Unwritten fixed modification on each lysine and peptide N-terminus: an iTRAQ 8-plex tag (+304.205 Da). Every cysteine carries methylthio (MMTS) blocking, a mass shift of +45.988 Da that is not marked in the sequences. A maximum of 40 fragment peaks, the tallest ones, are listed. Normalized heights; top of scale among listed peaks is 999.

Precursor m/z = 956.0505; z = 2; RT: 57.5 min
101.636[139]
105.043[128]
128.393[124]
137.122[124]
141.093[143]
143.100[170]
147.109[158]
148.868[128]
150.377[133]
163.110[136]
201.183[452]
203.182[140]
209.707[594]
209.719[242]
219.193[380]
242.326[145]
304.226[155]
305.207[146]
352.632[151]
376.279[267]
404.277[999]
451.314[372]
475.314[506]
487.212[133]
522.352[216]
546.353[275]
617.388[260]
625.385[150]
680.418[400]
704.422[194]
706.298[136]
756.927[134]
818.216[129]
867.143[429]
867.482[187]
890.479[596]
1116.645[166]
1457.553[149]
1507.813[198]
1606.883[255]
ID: VAAASADILDSAAK (confident)
Modified residues: only the fixed ones; Elemental formula: C69[13C]14H143N21[15N]2O27; Bond coverage: 10 of 13; Residues whose order the peaks leave open: A6-D7, S11-A12
Labelled peaks: 451.314 y1 +K; 522.352 y2 +A; 680.418 y4 +SA; 1507.813 y13; 404.277 b1 +V; 475.314 b2 +A; 546.353 b3 +A; 617.388 b4 +A; 704.422 b5 +S; 890.479 b7 +AD; 1116.645 b9 +IL; 376.279 a1

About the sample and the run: Taxonomy: Triticum aestivum. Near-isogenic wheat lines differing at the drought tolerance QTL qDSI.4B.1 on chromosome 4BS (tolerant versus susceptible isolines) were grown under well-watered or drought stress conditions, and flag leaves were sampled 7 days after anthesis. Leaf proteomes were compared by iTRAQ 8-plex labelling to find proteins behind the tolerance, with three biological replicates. Recorded for this sample: strain: near-isogenic line pair qDSI.4B.1-8; material: flag leaf; time: 7 days after anthesis; fraction: 8. Enzymatic digestion was performed using trypsin. Source instrument: Q Exactive HF.